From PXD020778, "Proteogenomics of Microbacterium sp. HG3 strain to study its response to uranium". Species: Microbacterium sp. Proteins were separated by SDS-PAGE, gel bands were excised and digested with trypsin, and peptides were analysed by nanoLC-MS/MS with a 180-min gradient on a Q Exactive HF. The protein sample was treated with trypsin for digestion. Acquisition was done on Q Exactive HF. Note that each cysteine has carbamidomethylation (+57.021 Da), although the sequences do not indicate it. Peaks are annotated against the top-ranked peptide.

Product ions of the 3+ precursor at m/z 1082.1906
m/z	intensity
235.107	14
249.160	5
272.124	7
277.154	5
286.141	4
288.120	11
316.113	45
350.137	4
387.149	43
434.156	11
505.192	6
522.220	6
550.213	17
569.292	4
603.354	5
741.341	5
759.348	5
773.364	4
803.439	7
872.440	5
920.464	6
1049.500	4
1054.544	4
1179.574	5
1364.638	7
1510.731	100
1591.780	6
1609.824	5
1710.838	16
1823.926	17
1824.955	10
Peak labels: 603.354 = y5+, 803.439 = y7+, 1179.574 = y10+, 1510.731 = y13+, 1710.838 = y15+, 1823.926 = y16+, 316.113 = b3+, 387.149 = b4+, 550.213 = b5+, 1591.780 = y14-H2O+, 288.120 = a3+, 522.220 = a5+, 235.107 = AY internal, 249.160 = YL-CO internal, 272.124 = AEA internal, 277.154 = YL internal, 286.141 = LGD internal
Ranking:
* DAEAYLGDTVTDAVITVPAYFNDAERQATK (prob. 90%)
Modified residues: none; Calculated mass: 3243.5572 Da; Precursor error: -2.2 ppm; Explained intensity: 80%